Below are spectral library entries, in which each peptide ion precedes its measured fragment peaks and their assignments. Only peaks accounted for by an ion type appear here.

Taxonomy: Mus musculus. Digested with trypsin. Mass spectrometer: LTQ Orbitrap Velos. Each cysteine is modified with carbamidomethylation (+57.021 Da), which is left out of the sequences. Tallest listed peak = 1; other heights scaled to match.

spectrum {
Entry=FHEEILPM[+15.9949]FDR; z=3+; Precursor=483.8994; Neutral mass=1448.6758
MZ: 102.055; ab: 0.116; assignment: immonium E
MZ: 120.081; ab: 0.839; assignment: immonium F
MZ: 175.120; ab: 1.000; assignment: y1
MZ: 273.118; ab: 0.102; assignment: y2-NH3
MZ: 309.155; ab: 0.268; assignment: y5-CH4SO 2+
MZ: 341.153; ab: 0.247; assignment: y5 2+
MZ: 414.175; ab: 0.388; assignment: b3
MZ: 437.215; ab: 0.329; assignment: y3
MZ: 509.234; ab: 0.089; assignment: int(HEEI)
MZ: 520.252; ab: 0.366; assignment: y4-CH4SO
MZ: 543.221; ab: 0.585; assignment: b4
MZ: 584.250; ab: 0.138; assignment: y4
MZ: 617.303; ab: 0.827; assignment: y5-CH4SO
MZ: 656.302; ab: 0.240; assignment: b5
MZ: 681.303; ab: 0.202; assignment: y5
}
Estimated confidence: very high